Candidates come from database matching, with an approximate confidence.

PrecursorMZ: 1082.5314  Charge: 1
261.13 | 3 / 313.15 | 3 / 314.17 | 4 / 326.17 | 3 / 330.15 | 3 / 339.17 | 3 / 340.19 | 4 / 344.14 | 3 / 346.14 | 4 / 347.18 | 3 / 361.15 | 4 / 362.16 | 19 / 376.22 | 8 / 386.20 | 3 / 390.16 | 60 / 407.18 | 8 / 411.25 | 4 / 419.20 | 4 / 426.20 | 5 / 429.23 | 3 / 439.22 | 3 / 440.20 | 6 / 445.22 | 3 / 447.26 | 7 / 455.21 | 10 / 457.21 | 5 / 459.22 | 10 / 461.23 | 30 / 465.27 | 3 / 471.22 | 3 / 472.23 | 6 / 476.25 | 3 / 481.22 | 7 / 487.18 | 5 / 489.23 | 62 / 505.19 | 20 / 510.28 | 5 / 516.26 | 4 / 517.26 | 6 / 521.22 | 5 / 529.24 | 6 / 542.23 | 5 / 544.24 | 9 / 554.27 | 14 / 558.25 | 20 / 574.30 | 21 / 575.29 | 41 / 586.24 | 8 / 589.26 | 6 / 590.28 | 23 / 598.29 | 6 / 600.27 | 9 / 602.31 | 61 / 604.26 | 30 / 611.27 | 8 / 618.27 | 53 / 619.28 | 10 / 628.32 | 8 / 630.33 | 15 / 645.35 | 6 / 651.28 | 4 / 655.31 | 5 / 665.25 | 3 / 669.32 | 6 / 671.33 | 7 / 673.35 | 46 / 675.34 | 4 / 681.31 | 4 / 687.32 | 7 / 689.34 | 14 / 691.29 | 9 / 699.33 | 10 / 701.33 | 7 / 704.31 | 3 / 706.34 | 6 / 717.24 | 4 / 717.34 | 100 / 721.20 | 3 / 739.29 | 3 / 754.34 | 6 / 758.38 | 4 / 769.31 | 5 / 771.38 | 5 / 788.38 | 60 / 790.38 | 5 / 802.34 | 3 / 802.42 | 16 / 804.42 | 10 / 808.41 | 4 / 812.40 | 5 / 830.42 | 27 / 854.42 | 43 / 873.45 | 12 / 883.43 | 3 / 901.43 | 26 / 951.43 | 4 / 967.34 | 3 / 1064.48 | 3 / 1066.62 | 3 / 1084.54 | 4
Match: DIPEYVLAY
Match probability: 98%
Modified residues: none | Error: -8.4 ppm | Cleavages seen: 6 of 8 | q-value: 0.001 | Taxon: Homo sapiens | Measured neutral mass: 1081.524 Da | Order not shown by the fragments: D1-I2, A8-Y9
Labelled peaks: 326.17 b3, 376.22 int(YVL), 390.16 int(PEY), 447.26 y4-H2O, 455.21 b4, 465.27 y4, 489.23 int(PEYV), 590.28 a5, 600.27 b5-H2O, 602.31 int(PEYVL), 618.27 b5, 628.32 y5, 673.35 int(PEYVLA), 689.34 a6, 699.33 b6-H2O, 717.34 b6, 802.42 a7, 812.40 b7-H2O, 830.42 b7, 854.42 y7, 883.43 b8-H2O

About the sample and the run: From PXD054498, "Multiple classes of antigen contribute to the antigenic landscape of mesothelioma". The sample analysed here came from Homo sapiens. Sample details: material: pleural effusion cells; clinical group: epithelioid malignant pleural mesothelioma; extract: HLA class I peptides (W6/32 immunoprecipitation). Measurement was carried out with no protease digestion. Analysis was carried out on Bruker Daltonics timsTOF series.